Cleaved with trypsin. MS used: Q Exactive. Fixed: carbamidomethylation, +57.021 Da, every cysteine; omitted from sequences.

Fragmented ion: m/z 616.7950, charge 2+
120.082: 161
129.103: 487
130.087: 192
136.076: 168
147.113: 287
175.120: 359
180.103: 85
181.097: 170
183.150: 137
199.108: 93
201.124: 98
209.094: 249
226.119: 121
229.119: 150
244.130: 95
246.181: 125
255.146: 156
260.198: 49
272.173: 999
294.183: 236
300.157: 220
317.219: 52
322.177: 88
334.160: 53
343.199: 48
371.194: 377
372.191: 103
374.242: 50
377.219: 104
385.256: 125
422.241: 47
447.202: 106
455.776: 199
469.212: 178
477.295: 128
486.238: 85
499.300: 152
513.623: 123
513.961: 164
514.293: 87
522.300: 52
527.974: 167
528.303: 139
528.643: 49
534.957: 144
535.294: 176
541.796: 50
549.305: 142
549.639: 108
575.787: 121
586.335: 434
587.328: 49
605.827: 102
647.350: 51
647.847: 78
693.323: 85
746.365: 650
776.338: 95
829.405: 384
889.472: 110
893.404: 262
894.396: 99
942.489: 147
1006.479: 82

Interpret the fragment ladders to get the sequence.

Precursor m/z 616.7950 at 2+ works out to 1231.575 Da neutral mass.

From the C-terminus, the y series, with water plus one proton (19.018) as its origin:
y1 175.120: +156.102 = R
y2 272.173: +97.053 = P
y3 385.256: +113.083 = L/I
y4 499.300: +114.044 = N
y5 586.335: +87.035 = S
y6 746.365: +160.030 = C(+57.02)
y7 893.404: +147.039 = M(+15.99)
y8 1006.479: +113.075 = L/I
The gap from the last y ion to the whole peptide (MH+) is 226.10, which corresponds to a gap that fits E + P (order open)

Partial sequence: {226.10}LM(+15.99)CSNLPR. L is written for L/I.

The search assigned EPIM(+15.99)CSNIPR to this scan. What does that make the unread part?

EP weighs 226.095, for the gap of 226.10.
Calculated mass 1231.569 Da; observed 1231.575 Da.

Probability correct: 0.99
Fragment matches: 175.120 is y1 | 199.108 is a2 | 209.094 is b2-H2O | 255.146 is y2-NH3 | 272.173 is y2 | 322.177 is b3-H2O | 385.256 is y3 | 447.202 is y7(2+) | 469.212 is b4-H2O | 499.300 is y4 | 586.335 is y5 | 746.365 is y6 | 829.405 is y7-CH4SO | 893.404 is y7 | 942.489 is y8-CH4SO | 1006.479 is y8